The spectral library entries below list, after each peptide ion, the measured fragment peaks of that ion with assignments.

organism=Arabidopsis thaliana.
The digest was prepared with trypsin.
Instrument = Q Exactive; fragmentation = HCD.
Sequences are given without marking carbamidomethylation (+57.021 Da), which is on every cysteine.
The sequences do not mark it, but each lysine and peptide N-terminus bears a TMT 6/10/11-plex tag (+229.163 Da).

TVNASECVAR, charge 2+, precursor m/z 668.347
133.043 [1285] [immonium C(cam)] 158.092 [789] [y1-NH3] 173.458 [1181] 175.119 [4559] [y1]
176.157 [596] 229.129 [911] [y2-NH3] 230.170 [4328] [cleaved tag] 248.181 [1096]
287.191 [833] 303.222 [1121] [a1] 331.217 [2743] [b1] 402.290 [809] [a2]
407.216 [773] 430.286 [1390] [b2] 473.328 [1470] 505.253 [1974] [y4]
544.327 [1744] [b3] 615.366 [1986] [b4] 622.845 [824] 646.334 [1574]
659.344 [1893] [prec-H2O²⁺] 659.838 [3573] [prec-NH3²⁺] 702.397 [1609] [b5] 721.328 [1143] [y6]
792.372 [1050] [y7] 831.442 [4248] [b6] 889.389 [866] [y8-NH3] 900.461 [1626]
906.409 [4013] [y8] 963.472 [989] [a7] 991.472 [3537] [b7] 1005.477 [3418] [y9]
1090.527 [1456] 1091.544 [892] 1106.524 [2680] 1160.559 [767]
1161.550 [1957] 1163.547 [775] 1177.561 [4226] 1178.562 [9999]
Chance of being right: 99%

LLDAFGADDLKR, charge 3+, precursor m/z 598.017
120.081 [1682] [immonium F] 173.443 [536] 173.462 [616] 175.119 [2545] [y1]
230.170 [4162] [cleaved tag] 315.259 [1219] [a1] 323.233 [5653] [y3²⁺] 343.253 [2192] [b1]
376.275 [591] 380.747 [6022] [y4²⁺] 456.340 [1062] [b2] 515.349 [897] [y2-NH3]
571.365 [5686] [b3] 576.327 [549] 592.016 [715] [prec-H2O³⁺] 592.342 [665] [prec-NH3³⁺]
611.343 [5771] [y9²⁺] 642.402 [3645] [b4] 645.462 [729] [y3] 668.854 [1023] [y10²⁺]
725.400 [2431] [y11²⁺] 743.464 [524] [y4-NH3] 761.476 [601] [a5] 781.941 [1617]
789.471 [1451] [b5] 808.944 [843] 809.454 [2490] 810.948 [776]
817.461 [3063] 817.961 [8498] 818.461 [9999] 846.490 [1585] [b6]
858.492 [707] [y5-NH3] 986.548 [652] [y7-NH3] 1003.575 [1213] [y7] 1004.566 [544] [a8]
1032.552 [2274] [b8] 1147.580 [2080] [b9] 1150.637 [801] [y8] 1477.788 [684]
Chance of being right: 99%

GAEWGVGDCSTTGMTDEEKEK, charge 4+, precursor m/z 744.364
133.043 [1280] [immonium C(cam)] 173.458 [545] 230.170 [1557] [cleaved tag] 248.180 [528]
333.084 [477] [internal-GDC] 365.690 [556] 376.275 [1175] [y1] 415.224 [472]
431.794 [594] [y3²⁺] 487.269 [2285] [b3] 496.311 [751] [y4²⁺] 560.834 [2224] [y5²⁺]
601.311 [1065] 618.348 [1286] [y6²⁺] 668.871 [3610] [y7²⁺] 673.352 [2069] [b4]
729.374 [546] 730.372 [9999] [b5] 734.396 [3139] [y8²⁺] 762.405 [713]
762.902 [8598] [y9²⁺] 801.446 [1321] [a6] 804.419 [561] [y10-H2O²⁺] 813.426 [5678] [y10²⁺]
829.440 [4477] [b6] 845.938 [609] 847.488 [511] 863.950 [3645] [y11²⁺]
871.545 [810] 886.461 [1230] [b7] 889.455 [1533] 898.458 [512] [y12-H2O²⁺]
907.466 [3357] [y12²⁺] 943.442 [800] 987.479 [1142] [y13²⁺] 1001.488 [2832] [b8]
1056.006 [613] 1068.669 [527] 1073.501 [1388] [y15²⁺] 1161.516 [540] [b9]
Chance of being right: 99%

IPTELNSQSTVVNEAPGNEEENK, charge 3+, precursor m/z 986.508
173.449 [726] 216.097 [647] [internal-SQ] 230.170 [1621] [cleaved tag] 244.092 [1068] [internal-NE]
343.162 [554] [internal-VNE] 343.253 [2517] [b1] 376.275 [835] [y1] 449.264 [748]
483.777 [664] 490.317 [1614] [y2] 492.783 [1479] 547.807 [816]
548.298 [949] 556.810 [611] 564.771 [542] [y8-NH3²⁺] 573.284 [3064] [y8²⁺]
591.822 [585] 600.326 [544] 608.806 [549] [y9²⁺] 619.362 [1279] [y3]
632.838 [657] 633.334 [747] 641.847 [589] 670.398 [3337] [b4]
748.406 [1546] [y4] 783.480 [2695] [b5] 871.456 [801] 877.445 [998] [y5]
897.521 [2795] [b6] 984.555 [1223] [b7] 1048.506 [1116] [y7] 1112.617 [1255] [b8]
1128.546 [856] [y8-NH3] 1145.562 [9999] [y8] 1199.637 [681] [b9] 1216.596 [1648] [y9]
1282.682 [867] [b10-H2O] 1300.693 [846] [b10] 1399.760 [704] [b11] 1459.667 [698]
Chance of being right: 99%

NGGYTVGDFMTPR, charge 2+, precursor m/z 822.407
120.081 [2045] [immonium F] 173.461 [1046] 175.119 [1758] [y1] 230.170 [7481] [cleaved tag]
248.179 [1108] 255.145 [3761] [y2-NH3] 272.171 [2690] [y2] 316.219 [826] [a1]
344.213 [2440] [b1] 356.193 [932] [y3-NH3] 376.274 [2108] 401.236 [854] [b2]
458.257 [1391] [b3] 579.336 [789] 580.337 [1125] 593.326 [1616] [a4]
607.304 [1251] 621.320 [2344] [b4] 651.329 [9999] [y5] 722.366 [3243] [b5]
793.449 [853] 800.394 [3767] 813.399 [1609] [prec-H2O²⁺] 813.896 [4202] [prec-NH3²⁺]
878.459 [931] [b7] 922.458 [889] 976.469 [813] 993.483 [9651] [b8]
1023.483 [1113] [y9] 1140.550 [2214] [b9] 1243.576 [999] [y11] 1271.590 [1104] [b10]
1300.602 [2336] [y12] 1372.633 [1011] [b11] 1414.639 [1231] 1443.662 [892]
1469.641 [950] 1484.853 [876] 1485.696 [1633] 1486.672 [5716]
Chance of being right: 99%

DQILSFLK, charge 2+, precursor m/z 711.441
167.081 [666] 230.170 [3774] [cleaved tag] 296.123 [1480] 314.134 [1011]
345.197 [2799] [b1] 376.275 [4324] [y1] 379.752 [992] 445.260 [900] [a2]
473.255 [3401] [b2] 489.359 [2781] [y2] 494.281 [638] 558.344 [1445] [a3]
586.340 [3082] [b3] 590.407 [2026] 607.365 [956] 636.428 [1511] [y3]
661.441 [1291] 699.424 [2676] [b4] 702.431 [862] [prec-H2O²⁺] 702.938 [1188] [prec-H2O²⁺ isotope]
721.408 [5186] 723.459 [3539] [y4] 757.501 [649] 758.497 [9999]
786.455 [1883] [b5] 806.499 [1022] 834.492 [7699] 836.544 [3162] [y5]
857.571 [832] 915.514 [964] [b6-H2O] 933.525 [1438] [b6] 949.628 [1262] [y6]
1046.607 [1245] [b7] 1077.688 [1216] [y7] 1147.617 [3486] 1192.714 [956]
1260.707 [876] 1263.748 [1738] 1264.751 [4285] 1267.758 [2737]
Chance of being right: 99%